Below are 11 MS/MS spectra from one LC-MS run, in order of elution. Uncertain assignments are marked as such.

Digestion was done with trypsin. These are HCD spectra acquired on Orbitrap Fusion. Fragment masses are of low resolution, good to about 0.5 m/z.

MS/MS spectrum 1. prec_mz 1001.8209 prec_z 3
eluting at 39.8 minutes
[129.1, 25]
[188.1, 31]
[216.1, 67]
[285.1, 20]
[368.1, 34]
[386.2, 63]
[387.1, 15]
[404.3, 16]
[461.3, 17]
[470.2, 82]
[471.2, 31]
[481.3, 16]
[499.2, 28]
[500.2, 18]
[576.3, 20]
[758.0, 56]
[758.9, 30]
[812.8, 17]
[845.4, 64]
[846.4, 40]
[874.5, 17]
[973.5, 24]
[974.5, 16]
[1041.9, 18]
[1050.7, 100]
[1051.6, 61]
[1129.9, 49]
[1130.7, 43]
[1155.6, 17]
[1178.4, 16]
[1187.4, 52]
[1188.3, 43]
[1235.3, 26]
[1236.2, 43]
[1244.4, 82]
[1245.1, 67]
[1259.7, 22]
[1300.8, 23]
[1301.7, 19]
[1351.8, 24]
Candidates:
#1 NTSTINNGTPQQAQ[Deamidated]SMAATIKPGDDWKK | 25%
#2 NTSTINN[Deamidated]GTPQQAQSMAATIKPGDDWKK | 15%
#3 NTSTINNGTPQQ[Deamidated]AQSMAATIKPGDDWKK | 5%
Positional isomers that this scan does not fully resolve.
Annotated peaks for the leading candidate:
- y19(2+), 1050.7
- y23(2+), 1244.4
- b2, 216.1
- y7, 845.4
- b4-H2O, 386.2
- y22(2+) or y10, 1187.4
- y21(2+), 1129.9
- y7 13C, 846.4
- a2, 188.1
- b5-H2O, 499.2
- y23-H2O(2+), 1235.3
- y1-H2O, 129.1
- y8, 973.5
- y24(2+), 1300.8
- y4, 576.3
- b3-H2O, 285.1
- y3, 461.3
- y16(2+), 874.5
- y8 13C, 974.5
- y22-H2O(2+) or y22-NH3(2+), 1178.4
- b4, 404.3
- b4-H2O 13C, 387.1

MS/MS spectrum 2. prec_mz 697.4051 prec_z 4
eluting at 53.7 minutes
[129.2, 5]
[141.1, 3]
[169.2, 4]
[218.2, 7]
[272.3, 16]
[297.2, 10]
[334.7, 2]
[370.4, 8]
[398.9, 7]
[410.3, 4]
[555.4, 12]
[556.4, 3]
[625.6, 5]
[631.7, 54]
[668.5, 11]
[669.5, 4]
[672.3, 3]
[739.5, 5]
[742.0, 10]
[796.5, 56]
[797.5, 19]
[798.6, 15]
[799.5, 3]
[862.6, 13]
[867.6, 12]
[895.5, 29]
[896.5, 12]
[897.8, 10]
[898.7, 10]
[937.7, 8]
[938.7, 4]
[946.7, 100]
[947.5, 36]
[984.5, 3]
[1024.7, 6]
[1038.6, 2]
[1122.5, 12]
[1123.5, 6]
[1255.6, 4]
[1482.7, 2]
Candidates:
#1 K[Trimethyl]VVADIAGVPAQINIAEVRKPELDAK | 30%
Annotated peaks:
- y17(2+), 946.7
- b8, 796.5
- y17(3+), 631.7
- b9, 895.5
- b8 13C, 797.5
- y15(2+), 862.6
- b5, 555.4
- b9 13C, 896.5
- a9, 867.6
- b6, 668.5
- y16(2+), 897.8
- y13(2+), 742.0
- b7(2+), 370.4
- y17-H2O(2+), 937.7
- y2, 218.2
- b8(2+), 398.9
- y19(2+), 1024.7
- y1-H2O, 129.2
- b7, 739.5
- b6 13C, 669.5
- y11, 1255.6
- b5 13C, 556.4
- y6, 672.3
- y9-NH3, 1038.6
- y13, 1482.7
- b6(2+), 334.7

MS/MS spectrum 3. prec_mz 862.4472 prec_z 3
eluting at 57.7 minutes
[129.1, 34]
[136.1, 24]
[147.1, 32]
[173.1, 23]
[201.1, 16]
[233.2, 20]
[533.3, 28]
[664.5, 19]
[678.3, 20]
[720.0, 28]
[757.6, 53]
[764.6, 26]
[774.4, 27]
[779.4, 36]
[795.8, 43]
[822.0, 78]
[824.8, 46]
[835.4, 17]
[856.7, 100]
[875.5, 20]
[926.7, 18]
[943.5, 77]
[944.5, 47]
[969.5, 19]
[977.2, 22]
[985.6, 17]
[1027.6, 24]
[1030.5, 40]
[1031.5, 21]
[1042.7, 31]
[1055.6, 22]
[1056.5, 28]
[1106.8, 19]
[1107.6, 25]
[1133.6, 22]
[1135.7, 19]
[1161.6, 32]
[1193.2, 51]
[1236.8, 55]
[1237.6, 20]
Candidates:
#1 ISN[Deamidated]GEGVERVFQTHSPVVDSISVK | 35%
Annotated peaks:
- parent-H2O(3+), 856.7
- b15(2+) or y15(2+), 822.0
- y9, 943.5
- y23(2+), 1236.8
- y21(3+), 757.6
- y22(2+), 1193.2
- y9 13C, 944.5
- y23(3+), 824.8
- y22(3+), 795.8
- y10, 1030.5
- y1-H2O, 129.1
- y1, 147.1
- b22-H2O(2+) or a11, 1161.6
- y19(2+), 1042.7
- y5, 533.3
- a2, 173.1
- y10 13C, 1031.5
- y20(2+), 1106.8
- y21(2+), 1135.7
- b18(2+), 969.5
- b2, 201.1

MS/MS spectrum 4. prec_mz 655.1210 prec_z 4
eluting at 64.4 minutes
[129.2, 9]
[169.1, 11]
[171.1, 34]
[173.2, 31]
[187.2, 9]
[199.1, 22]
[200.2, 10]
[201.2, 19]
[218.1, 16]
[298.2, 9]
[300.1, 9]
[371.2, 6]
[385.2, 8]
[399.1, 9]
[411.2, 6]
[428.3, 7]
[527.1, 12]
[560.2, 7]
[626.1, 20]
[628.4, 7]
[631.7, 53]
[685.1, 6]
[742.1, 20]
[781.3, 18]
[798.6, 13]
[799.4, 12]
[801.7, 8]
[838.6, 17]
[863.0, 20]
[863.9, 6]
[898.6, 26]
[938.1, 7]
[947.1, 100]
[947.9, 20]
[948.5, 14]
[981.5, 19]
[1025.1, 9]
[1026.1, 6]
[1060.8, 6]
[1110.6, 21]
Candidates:
#1 VVADIAGVPAQIN[Deamidated]IAEVRKPELDAK | 50%
#2 VVADIAGVPAQ[Deamidated]INIAEVRKPELDAK | 45%
Positional isomers that this scan does not fully resolve.
Annotated peaks for the leading candidate:
- y17(2+), 947.1
- y17(3+), 631.7
- a2, 171.1
- y16(2+), 898.6
- b2, 199.1
- y13(2+), 742.1
- y15(2+), 863.0
- y2-NH3, 201.2
- y2, 218.1
- y1-H2O, 129.2
- y19(2+), 1025.1
- b4, 385.2
- y17-H2O(2+), 938.1
- y11(2+), 628.4
- y4-H2O, 428.3
- y12(2+), 685.1
- y20(2+), 1060.8

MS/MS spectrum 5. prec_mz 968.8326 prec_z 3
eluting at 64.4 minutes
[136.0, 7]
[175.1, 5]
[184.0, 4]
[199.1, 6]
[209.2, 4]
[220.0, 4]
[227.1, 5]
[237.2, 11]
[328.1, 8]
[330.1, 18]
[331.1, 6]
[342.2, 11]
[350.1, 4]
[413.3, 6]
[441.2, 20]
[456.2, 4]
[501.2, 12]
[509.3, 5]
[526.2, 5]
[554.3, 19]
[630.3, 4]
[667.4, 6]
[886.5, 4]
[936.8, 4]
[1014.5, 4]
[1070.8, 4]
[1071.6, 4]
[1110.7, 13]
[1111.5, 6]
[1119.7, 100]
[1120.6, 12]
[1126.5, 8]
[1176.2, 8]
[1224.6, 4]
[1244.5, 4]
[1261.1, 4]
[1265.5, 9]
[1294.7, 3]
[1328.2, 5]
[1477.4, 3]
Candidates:
#1 ILDVLIPPAKN[Deamidated]NWGQTEQQQEPSAAR | 45%
#2 ILDVLIPPAKNN[Deamidated]WGQTEQQQEPSAAR | 30%
#3 ILDVLIPPAKNNWGQ[Deamidated]TEQQQEPSAAR | 15%
Positional isomers that this scan does not fully resolve.
Annotated peaks for the leading candidate:
- y20(2+), 1119.7
- b4, 441.2
- b5, 554.3
- y20-H2O(2+), 1110.7
- y5, 501.2
- b3, 342.2
- y21(2+), 1176.2
- y10-NH3, 1126.5
- b6, 667.4
- a2, 199.1
- a4, 413.3
- y1, 175.1
- b2, 227.1
- y9, 1014.5
- y8, 886.5
- y6, 630.3
- y11, 1244.5
- y19(2+), 1070.8
- b2-H2O, 209.2
- b23(2+), 1294.7

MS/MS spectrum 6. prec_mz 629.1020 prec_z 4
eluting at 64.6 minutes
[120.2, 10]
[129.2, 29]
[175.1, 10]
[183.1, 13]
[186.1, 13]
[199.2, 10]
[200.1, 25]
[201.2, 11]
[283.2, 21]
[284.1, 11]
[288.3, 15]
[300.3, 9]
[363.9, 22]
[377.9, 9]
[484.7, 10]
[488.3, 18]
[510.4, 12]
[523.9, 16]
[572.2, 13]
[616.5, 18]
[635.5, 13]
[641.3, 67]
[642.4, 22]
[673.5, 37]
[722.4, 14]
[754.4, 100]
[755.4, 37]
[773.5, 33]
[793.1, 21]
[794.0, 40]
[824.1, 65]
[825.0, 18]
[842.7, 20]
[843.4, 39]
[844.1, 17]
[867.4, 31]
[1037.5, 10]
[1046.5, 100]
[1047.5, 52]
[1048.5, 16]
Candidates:
#1 AGVK[Acetyl]AGDIITSLNGKPLNSFAELR | 35%
#2 [Acetyl]-AGVKAGDIITSLNGKPLNSFAELR | 10%
Positional isomers that this scan does not fully resolve.
Annotated peaks for the leading candidate:
- b8, 754.4
- y9, 1046.5
- b7, 641.3
- y15(2+), 824.1
- y9 13C, 1047.5
- y12(2+), 673.5
- b8 13C, 755.4
- y14(2+), 773.5
- b9, 867.4
- b2, 129.2
- b7 13C, 642.4
- y11(2+), 616.5
- y4, 488.3
- y9(2+), 523.9
- y2, 288.3
- y6, 722.4
- y5, 635.5
- imm(F), 120.2
- b10(2+), 484.7
- y1, 175.1
- b11-H2O, 1037.5
- b8(2+), 377.9

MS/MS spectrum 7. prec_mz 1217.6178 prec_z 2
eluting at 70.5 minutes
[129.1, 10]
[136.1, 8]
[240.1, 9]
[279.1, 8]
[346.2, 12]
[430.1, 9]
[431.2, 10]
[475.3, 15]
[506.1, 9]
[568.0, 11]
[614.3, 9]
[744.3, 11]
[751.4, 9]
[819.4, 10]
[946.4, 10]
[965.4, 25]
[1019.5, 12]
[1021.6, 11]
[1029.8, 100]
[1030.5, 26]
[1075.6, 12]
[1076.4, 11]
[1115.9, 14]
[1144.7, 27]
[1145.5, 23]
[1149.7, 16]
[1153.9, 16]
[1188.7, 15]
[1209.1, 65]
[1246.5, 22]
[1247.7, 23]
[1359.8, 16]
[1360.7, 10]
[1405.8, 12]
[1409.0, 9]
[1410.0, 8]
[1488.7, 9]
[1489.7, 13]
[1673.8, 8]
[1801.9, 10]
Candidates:
#1 FGGN[Deamidated]EKQALELPRELFEEQAK | 55%
#2 FGGNEKQ[Deamidated]ALELPRELFEEQAK | 30%
Positional isomers that this scan does not fully resolve.
Annotated peaks for the leading candidate:
- y17(2+), 1029.8
- y16(2+), 965.4
- y11, 1359.8
- y9, 1149.7
- y4, 475.3
- b11, 1188.7
- y19(2+), 1115.9
- y3, 346.2
- b10, 1075.6
- b7-H2O, 744.3
- y11 13C, 1360.7
- b9, 946.4
- y1-H2O, 129.1
- y12, 1488.7
- b5, 506.1
- y6, 751.4

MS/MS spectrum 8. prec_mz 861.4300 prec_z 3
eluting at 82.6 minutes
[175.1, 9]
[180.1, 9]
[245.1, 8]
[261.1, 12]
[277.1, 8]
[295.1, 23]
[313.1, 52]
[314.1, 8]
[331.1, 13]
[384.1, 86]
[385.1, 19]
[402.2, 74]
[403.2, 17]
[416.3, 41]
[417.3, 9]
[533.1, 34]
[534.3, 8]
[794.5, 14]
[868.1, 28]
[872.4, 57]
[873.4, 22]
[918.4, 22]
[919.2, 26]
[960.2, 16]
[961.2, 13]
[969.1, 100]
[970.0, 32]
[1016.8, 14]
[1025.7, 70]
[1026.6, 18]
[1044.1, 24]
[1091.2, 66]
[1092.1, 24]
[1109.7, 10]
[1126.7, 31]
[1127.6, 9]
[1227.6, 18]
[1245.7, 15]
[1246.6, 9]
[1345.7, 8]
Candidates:
#1 [Formyl]-NSTAMLTTFNEVNMKPIMDLRK | 60%
#2 NS[Formyl]TAMLTTFNEVNMKPIMDLRK | 15%
#3 NST[Formyl]AMLTTFNEVNMKPIMDLRK | 10%
Positional isomers that this scan does not fully resolve.
Annotated peaks for the leading candidate:
- y16(2+), 969.1
- b4-H2O, 384.1
- b4, 402.2
- y17(2+), 1025.7
- y18(2+), 1091.2
- y7, 872.4
- b3-H2O, 313.1
- y3, 416.3
- b5, 533.1
- y19(2+), 1126.7
- y14(2+), 868.1
- y15(2+), 918.4
- y7 13C, 873.4
- y10-H2O, 1227.6
- b4 13C, 403.2
- y10, 1245.7
- y13(2+), 794.5
- b3, 331.1
- y3 13C, 417.3
- y10 13C, 1246.6
- b5 13C, 534.3

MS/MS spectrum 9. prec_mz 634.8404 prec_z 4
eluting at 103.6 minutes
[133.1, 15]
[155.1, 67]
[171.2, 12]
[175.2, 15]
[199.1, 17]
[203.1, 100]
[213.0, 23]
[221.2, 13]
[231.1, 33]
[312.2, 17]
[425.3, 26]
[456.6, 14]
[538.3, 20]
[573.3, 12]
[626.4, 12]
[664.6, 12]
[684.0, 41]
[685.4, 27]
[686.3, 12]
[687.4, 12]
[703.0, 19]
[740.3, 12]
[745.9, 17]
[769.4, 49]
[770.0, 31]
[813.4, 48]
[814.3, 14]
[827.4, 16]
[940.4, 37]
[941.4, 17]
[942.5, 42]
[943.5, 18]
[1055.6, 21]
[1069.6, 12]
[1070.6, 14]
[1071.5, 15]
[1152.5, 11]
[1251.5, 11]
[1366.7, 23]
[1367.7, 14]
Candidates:
#1 VMAEN[Deamidated]GRLNALPDVLEQFIHLR | 60%
#2 VMAENGRLN[Deamidated]ALPDVLEQFIHLR | 15%
#3 VMAENGR[Deamidated]LNALPDVLEQFIHLR | 10%
Positional isomers that this scan does not fully resolve.
Annotated peaks for the leading candidate:
- a2, 203.1
- y20(3+), 769.4
- y6, 813.4
- y7, 942.5
- y11(2+), 684.0
- b2, 231.1
- y5, 685.4
- y3, 425.3
- y11, 1366.7
- b2-H2O or y3(2+), 213.0
- y8, 1055.6
- y4, 538.3
- y18(3+), 703.0
- y7 13C, 943.5
- y19(3+), 745.9
- y1, 175.2
- y11 13C, 1367.7
- y6 13C, 814.3
- y11(3+), 456.6
- y12(2+), 740.3
- y5 13C, 686.3
- y17(3+), 664.6
- b11-H2O, 1152.5

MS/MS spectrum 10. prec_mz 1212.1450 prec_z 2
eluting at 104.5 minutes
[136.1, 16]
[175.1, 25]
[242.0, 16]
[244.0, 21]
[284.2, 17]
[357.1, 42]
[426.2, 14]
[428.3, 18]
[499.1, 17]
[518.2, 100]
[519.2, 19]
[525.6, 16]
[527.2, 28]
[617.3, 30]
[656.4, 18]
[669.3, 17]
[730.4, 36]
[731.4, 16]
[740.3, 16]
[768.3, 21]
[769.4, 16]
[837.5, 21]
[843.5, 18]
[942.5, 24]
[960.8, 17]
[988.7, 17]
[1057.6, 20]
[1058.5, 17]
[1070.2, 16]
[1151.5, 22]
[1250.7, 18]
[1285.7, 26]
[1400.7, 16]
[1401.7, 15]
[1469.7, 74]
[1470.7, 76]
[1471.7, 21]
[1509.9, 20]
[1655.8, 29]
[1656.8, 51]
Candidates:
#1 VALQDAGLSVS[Dehydrated]DIDDVILVGGQTR | 55%
#2 VALQDAGLSVSD[Dehydrated]IDDVILVGGQTR | 25%
Positional isomers that this scan does not fully resolve.
Annotated peaks for the leading candidate:
- y5, 518.2
- y14 13C, 1470.7
- y14, 1469.7
- y7, 730.4
- y6, 617.3
- y16, 1655.8
- b5, 527.2
- y12, 1285.7
- y1, 175.1
- y9, 942.5
- b8, 768.3
- b9-H2O, 837.5
- y10, 1057.6
- y5 13C, 519.2
- y8, 843.5
- b3, 284.2
- y13, 1400.7
- a8, 740.3
- y7 13C, 731.4
- y13 13C, 1401.7

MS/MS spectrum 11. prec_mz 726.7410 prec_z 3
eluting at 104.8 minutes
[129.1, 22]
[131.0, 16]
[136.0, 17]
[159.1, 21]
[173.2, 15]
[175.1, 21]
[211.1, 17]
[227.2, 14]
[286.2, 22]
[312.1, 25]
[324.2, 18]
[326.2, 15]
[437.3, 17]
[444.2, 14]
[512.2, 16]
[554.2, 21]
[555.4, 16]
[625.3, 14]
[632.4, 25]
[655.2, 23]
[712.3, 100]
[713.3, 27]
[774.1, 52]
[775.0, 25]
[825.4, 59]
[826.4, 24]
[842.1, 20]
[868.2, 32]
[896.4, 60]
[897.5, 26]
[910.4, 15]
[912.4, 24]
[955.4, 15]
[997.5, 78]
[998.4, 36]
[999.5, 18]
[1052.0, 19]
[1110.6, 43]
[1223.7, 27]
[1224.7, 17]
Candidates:
#1 SANK[Carbamyl]GMPILLLTALGTIEHR | 85%
Chemical formula: C95H164N28O28S
Intensity explained: 70%
Stretches of unproven order: S1-A2, N3-K4, G5-M6, P7-L9, I17-E18
Annotated peaks:
- y6, 712.3
- y9, 997.5
- y8, 896.4
- y7, 825.4
- y14(2+), 774.1
- y10, 1110.6
- y9 13C, 998.4
- y16(2+), 868.2
- y11, 1223.7
- y6 13C, 713.3
- y8 13C, 897.5
- y2, 312.1
- b6, 632.4
- y7 13C, 826.4
- y5, 655.2
- b2, 159.1
- y4, 554.2
- y1, 175.1
- y11 13C, 1224.7
- a2, 131.0
- b9, 955.4
- b4, 444.2